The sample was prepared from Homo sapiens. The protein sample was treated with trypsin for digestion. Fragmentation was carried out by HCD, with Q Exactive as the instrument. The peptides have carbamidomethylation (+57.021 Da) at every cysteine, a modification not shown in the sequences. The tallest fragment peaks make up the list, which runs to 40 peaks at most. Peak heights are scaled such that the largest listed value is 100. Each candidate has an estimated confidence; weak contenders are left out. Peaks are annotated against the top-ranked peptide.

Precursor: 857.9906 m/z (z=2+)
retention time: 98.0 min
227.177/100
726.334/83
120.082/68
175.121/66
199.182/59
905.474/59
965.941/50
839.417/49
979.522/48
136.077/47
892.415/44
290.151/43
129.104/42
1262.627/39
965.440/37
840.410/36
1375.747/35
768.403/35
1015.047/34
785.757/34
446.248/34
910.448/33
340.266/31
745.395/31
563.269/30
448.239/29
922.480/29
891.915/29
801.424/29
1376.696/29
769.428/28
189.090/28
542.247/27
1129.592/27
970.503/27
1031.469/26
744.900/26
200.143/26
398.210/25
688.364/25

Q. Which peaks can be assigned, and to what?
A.
| m/z | ion |
|---|---|
| 175.121 | y1 |
| 199.182 | a2 |
| 227.177 | b2 |
| 290.151 | y2 |
| 340.266 | b3 |
| 542.247 | y4 |
| 688.364 | y11^2+ |
| 744.900 | y12^2+ |
| 745.395 | y12^2+ isotope |
| 768.403 | y6 |
| 801.424 | y13^2+ |
| 905.474 | y7 |
| 1129.592 | y9-18 |
| 1262.627 | y10 |

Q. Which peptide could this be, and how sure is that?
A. LIILDEIHLLHDDR (secure)